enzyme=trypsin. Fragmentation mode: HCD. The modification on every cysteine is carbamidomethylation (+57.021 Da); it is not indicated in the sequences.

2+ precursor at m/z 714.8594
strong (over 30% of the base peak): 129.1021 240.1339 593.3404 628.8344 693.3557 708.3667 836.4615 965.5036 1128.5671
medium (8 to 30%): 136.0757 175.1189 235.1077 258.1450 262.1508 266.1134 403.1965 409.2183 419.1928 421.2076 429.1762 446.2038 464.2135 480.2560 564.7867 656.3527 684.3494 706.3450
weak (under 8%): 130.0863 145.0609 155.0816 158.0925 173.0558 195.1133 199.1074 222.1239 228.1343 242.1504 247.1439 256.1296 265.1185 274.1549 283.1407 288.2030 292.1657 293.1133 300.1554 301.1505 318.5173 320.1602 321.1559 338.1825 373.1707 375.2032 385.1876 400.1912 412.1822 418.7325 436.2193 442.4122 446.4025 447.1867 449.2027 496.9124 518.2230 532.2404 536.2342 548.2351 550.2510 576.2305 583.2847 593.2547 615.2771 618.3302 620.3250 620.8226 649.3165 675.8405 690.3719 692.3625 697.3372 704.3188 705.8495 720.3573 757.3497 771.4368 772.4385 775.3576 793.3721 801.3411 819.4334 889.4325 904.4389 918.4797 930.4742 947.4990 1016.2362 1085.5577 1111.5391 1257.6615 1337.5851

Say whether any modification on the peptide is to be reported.
Yes, list carbamylation on the N-terminus.

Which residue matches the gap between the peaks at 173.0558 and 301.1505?
For a gap of 128.0947, the match is lysine (K), with residue mass 128.0950.

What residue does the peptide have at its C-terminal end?
It is arginine (R).

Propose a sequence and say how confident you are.
[Carbamyl]-EKYEKDIAAYR, 99%

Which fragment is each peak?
{"136.08": "imm. Y", "145.06": "a1", "158.09": "y1-NH3", "173.06": "b1", "175.12": "y1", "235.11": "AY internal", "240.13": "EK-H2O internal", "258.15": "EK internal", "265.12": "YE-CO internal", "283.14": "b2-H2O", "292.17": "KY internal", "293.11": "YE internal", "300.16": "DIA internal", "301.15": "b2", "321.16": "y2-NH3", "338.18": "y2", "373.17": "EKD internal", "403.20": "KYE-H2O internal", "409.22": "y3", "418.73": "y7^2+", "421.21": "KYE internal", "436.22": "a3", "446.20": "b3-H2O", "447.19": "b3-NH3", "464.21": "b3", "480.26": "y4", "536.23": "YEKD internal", "564.79": "y9^2+", "576.23": "b4-NH3", "593.25": "b4", "593.34": "y5", "620.33": "y10-NH3^2+", "620.82": "y10-NH3^2+ iso1", "628.83": "y10^2+", "704.32": "b5-NH3", "705.85": "precursor-H2O^2+", "706.35": "precursor-NH3^2+", "708.37": "y6", "819.43": "y7-NH3", "836.46": "y7", "947.50": "y8-H2O", "965.50": "y8", "1111.54": "y9-NH3", "1128.57": "y9"}

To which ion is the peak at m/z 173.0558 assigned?
Ion: b1. m/z: 173.0558. Corresponds to the first residue (E), charge 1+.

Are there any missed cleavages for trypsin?
2 altogether: after K2 and K5.

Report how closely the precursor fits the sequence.
Taking 714.8595 as the calculated m/z, the error equals -0.2 ppm.

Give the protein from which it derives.
High mobility group protein B1 (HMGB1, P09429), residues 153 to 163; the same sequence is also encoded elsewhere (other genes: 1).